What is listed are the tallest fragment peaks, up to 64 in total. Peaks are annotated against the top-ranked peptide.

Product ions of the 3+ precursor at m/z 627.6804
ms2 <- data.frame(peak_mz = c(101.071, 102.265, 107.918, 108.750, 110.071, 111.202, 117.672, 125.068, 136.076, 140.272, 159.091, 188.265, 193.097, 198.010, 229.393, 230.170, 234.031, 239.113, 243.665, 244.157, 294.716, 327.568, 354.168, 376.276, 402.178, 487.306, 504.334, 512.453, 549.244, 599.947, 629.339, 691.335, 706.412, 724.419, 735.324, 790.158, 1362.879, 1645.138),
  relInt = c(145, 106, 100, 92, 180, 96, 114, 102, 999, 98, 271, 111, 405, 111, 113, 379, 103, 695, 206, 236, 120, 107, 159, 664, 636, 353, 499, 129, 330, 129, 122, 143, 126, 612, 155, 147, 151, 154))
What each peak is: {"376.276": "y1 +K[TMT6plex]", "504.334": "y2 +Q", "724.419": "y4 +GY", "239.113": "b2 +TH", "402.178": "b3 +Y", "549.244": "b4 +F", "735.324": "b5 +W", "487.306": "y2-NH3", "244.157": "y2-NH3++", "706.412": "y4-H2O", "101.071": "Imm-Q", "110.071": "Imm-H", "136.076": "Imm-Y", "159.091": "Imm-W", "230.170": "tag ion"}
Top hit: THYFWPLLVGYQK[TMT6plex] 0.99
Molecular formula: C91[13C]4H134N19[15N]O20; Theoretical neutral mass: 1880.0188 Da; Precursor mass error: +0.3 ppm; Intensity explained: 67%; Protein: Leucine-rich PPR motif-containing protein, mitochondrial (LRPPRC, G1T8M9); Measured neutral mass: 1880.019 Da

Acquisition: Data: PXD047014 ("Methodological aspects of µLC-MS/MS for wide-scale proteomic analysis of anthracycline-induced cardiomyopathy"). Sample source (organism): Oryctolagus cuniculus. Sample conditions: strain: New Zealand White; material: left ventricular myocardium; tmt channels: daunorubicin-treated and saline control, 3 animals each. Digestion of the proteins employed trypsin. Acquired on Q Exactive with HCD.